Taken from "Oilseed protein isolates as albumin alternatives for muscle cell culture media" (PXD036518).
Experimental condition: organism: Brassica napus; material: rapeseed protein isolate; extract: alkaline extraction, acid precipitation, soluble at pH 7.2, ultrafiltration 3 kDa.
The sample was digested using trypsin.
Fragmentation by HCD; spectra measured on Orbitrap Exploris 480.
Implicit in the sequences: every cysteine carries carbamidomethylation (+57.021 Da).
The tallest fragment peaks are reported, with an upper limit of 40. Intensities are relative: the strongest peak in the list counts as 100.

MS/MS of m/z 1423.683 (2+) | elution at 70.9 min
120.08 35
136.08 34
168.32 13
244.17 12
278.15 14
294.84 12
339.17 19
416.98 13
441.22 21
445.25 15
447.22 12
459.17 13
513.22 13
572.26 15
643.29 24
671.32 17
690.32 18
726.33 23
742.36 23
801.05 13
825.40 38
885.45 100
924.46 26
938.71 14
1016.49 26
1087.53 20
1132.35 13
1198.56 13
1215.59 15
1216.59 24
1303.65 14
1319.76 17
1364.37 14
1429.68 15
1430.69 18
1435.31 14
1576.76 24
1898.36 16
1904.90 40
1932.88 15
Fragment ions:
y2: 278.15
y3: 441.22
y7: 885.45
y8: 1016.49
y9: 1087.53
y10: 1215.59
y12: 1429.68
y13: 1576.76
y16: 1904.90
b6: 671.32
b7: 742.36
y10-NH3: 1198.56
b8-H2O: 825.40
b9-H2O: 924.46
internal DVDE: 459.17
F immonium: 120.08
Y immonium: 136.08
y12 13C: 1430.69
Best match: VDVDELATVAQEFDVQAMPTFVYMK (prob. 90%)
Mods: none | Elemental formula: C128H196N28O41S2 | Theoretical neutral mass: 2845.3554 Da | Bond coverage: 11 of 24 | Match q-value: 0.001 | Taxon: Brassica napus | Precursor neutral mass: 2845.351 Da | Residues whose order the peaks leave open: V1-L6, T8-V9, A10-E12, D14-V15, P19-V22, M24-K25